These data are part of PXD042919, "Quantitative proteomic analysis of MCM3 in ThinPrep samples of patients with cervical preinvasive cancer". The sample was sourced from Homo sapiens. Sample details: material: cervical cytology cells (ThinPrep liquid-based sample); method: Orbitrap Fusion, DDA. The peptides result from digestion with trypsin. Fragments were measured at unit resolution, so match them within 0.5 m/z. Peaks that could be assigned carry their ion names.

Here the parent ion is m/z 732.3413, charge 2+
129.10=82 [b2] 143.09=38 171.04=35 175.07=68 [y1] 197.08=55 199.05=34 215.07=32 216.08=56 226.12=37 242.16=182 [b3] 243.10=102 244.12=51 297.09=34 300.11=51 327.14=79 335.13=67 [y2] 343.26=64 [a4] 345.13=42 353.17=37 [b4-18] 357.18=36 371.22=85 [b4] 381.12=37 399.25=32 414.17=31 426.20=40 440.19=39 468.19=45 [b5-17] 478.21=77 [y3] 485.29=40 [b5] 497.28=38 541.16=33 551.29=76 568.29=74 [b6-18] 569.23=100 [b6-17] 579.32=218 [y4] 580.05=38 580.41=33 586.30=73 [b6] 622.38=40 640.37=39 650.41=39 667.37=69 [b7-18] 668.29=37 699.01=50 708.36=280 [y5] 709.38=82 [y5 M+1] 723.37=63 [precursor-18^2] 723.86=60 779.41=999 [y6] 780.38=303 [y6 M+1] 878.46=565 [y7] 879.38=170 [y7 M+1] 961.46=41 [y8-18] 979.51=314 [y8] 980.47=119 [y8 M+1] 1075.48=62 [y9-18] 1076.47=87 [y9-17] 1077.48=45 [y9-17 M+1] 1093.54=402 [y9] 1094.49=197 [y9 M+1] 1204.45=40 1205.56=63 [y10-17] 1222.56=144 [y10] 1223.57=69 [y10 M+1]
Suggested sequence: AGLENTVAETE(me)C(cam)R
Reliability: fairly high, 90%
Could also be: -
Modifications: methylation on E11 and carbamidomethylation on C12 | Precursor error: -2.8 ppm | Matched intensity: 79% | Bonds covered: 11 of 12 | From protein: Keratin, type I cytoskeletal 13 (KRT13, P13646) | Position in protein: 343-355 | Protein's organism: Homo sapiens | Observed mass: 1462.668 Da | Residues the ladder does not order: A1-G2